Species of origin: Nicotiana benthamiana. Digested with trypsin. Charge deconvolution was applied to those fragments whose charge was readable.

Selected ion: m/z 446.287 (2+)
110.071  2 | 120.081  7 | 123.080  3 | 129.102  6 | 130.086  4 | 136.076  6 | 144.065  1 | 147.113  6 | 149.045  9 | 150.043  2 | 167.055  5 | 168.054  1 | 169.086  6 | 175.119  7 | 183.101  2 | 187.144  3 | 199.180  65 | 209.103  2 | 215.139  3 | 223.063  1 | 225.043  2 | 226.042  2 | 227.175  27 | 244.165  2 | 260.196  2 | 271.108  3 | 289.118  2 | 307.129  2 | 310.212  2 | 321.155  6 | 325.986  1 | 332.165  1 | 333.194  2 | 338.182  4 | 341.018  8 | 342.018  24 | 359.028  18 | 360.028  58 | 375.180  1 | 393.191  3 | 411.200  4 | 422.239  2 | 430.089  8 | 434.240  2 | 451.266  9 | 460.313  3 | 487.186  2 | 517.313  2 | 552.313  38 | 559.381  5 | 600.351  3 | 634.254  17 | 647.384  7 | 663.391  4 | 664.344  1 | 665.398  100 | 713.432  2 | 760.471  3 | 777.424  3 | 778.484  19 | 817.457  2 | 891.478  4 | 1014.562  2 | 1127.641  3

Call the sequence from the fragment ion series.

Since the precursor at m/z 446.287 has charge 2+, its neutral mass is 890.559 Da.

The y series is read from the C-terminus and starts from water plus a proton (19.018):
y1 175.119: +156.101 = R
y2 338.182: +163.063 = Y
y3 451.266: +113.084 = L/I
y4 552.313: +101.047 = T
y5 665.398: +113.085 = L/I
y6 778.484: +113.086 = L/I
From the final y ion to the whole peptide (MH+): 113.08 = L/I

The peptide comes out as LLLTIYR, calculated mass 890.559 Da. The steps do not tell L from I, so the letters chosen there are not shown by the ladders.

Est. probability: 95%
Peak annotations: 175.119 y1 | 338.182 y2 | 451.266 y3 | 552.313 y4 | 665.398 y5 | 778.484 y6 | 227.175 b2 | 321.155 y2-17 | 434.240 y3-17 | 647.384 y5-18 | 760.471 y6-18 | 199.180 a2 | 187.144 int LT-28 | 215.139 int LT | 136.076 imm Y